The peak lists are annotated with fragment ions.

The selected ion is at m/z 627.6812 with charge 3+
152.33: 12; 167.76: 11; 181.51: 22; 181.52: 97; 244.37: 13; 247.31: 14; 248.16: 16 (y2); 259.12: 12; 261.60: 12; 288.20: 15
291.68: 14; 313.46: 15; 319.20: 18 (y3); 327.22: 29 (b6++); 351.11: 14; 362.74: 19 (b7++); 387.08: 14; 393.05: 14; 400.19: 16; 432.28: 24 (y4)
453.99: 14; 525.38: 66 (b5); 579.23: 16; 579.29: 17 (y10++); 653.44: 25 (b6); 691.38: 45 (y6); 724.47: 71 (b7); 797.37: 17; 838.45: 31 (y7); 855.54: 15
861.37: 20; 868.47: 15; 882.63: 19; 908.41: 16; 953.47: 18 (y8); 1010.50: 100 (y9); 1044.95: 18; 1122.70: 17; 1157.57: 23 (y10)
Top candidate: KLVAIQAFGDFC(+57.02)VLATK
Probability correct: 0.99
Runners-up: none
Modifications: carbamidomethylation on C12 | Formula: C87H141N21O23S | Error: -0.6 ppm | Explained intensity: 52% | Cleavages seen: 10 of 16 | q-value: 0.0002 | From protein: Intraflagellar transport protein 121 (CHLRE_11g475000v5, A8JFR3) | Position in protein: 379-395 | Order not fixed by the main ion series: K1-I5, C12-V13, T16-K17

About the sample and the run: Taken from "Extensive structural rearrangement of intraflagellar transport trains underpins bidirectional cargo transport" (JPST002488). The biological material was derived from Chlamydomonas reinhardtii. Proteolysis: trypsin. The instrument was Orbitrap Eclipse.